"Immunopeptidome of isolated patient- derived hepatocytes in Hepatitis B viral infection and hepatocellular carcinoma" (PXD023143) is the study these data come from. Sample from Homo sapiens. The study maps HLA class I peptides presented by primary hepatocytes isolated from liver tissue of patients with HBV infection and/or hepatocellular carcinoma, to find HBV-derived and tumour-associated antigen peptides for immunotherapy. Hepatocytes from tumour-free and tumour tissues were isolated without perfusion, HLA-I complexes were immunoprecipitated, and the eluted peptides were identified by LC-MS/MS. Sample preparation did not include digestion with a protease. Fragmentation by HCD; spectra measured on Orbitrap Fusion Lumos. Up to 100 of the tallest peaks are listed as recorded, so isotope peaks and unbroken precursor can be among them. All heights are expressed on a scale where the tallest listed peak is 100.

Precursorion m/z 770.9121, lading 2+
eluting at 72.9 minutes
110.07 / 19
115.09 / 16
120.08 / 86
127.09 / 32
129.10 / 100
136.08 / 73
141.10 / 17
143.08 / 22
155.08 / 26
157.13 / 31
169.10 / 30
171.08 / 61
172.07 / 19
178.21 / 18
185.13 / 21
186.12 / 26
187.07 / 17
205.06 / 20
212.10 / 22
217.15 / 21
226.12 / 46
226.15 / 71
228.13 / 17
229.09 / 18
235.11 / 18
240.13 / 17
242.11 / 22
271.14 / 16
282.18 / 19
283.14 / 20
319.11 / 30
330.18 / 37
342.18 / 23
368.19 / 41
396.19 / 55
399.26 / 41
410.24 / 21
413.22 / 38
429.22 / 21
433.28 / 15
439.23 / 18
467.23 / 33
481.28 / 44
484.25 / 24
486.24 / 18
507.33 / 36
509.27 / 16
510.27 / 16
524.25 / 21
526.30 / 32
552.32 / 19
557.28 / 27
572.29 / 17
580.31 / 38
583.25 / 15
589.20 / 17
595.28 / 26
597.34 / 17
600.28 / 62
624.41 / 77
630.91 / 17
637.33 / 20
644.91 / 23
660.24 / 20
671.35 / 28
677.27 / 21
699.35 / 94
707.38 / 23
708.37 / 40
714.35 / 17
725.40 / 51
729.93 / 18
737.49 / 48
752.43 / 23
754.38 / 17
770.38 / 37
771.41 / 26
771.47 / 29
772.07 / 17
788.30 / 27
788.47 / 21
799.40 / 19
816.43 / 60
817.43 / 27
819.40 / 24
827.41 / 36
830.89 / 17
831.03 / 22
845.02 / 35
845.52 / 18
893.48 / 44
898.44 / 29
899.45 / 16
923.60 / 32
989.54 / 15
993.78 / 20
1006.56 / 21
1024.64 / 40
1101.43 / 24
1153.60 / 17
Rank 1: AIGGNLAGAPALM(+15.99)GNVV
Reliability: firm, 99%
Intensity explained: 21%; Residues the ladder does not order: A1-I2, G3-N5, G8-A9, P10-A11, G14-N15
Fragment assignments: 157.13 [a2] | 185.13 [b2] | 217.15 [y2] | 396.19 [b5-NH3] | 413.22 [b5] | 509.27 [b6-NH3] | 526.30 [b6] | 580.31 [b7-NH3] | 597.34 [b7] | 637.33 [b8-NH3] | 707.38 [b9-H2O] | 708.37 [b9-NH3] | 725.40 [b9] | 752.43 [y8-CH4SO] | 799.40 [y8-NH3] | 816.43 [y8] | 817.43 [y8 M+1] | 893.48 [b11] | 989.54 [b12-NH3] | 1006.56 [b12] | 1153.60 [b13]
Another precursor seems to contribute: FSLIKKGKATTITSVLPKPALV (3+), giving 235.11 [b2] | 399.26 [y4] | 624.41 [y6] | 737.49 [y7] | 923.60 [y9] | 1024.64 [y10]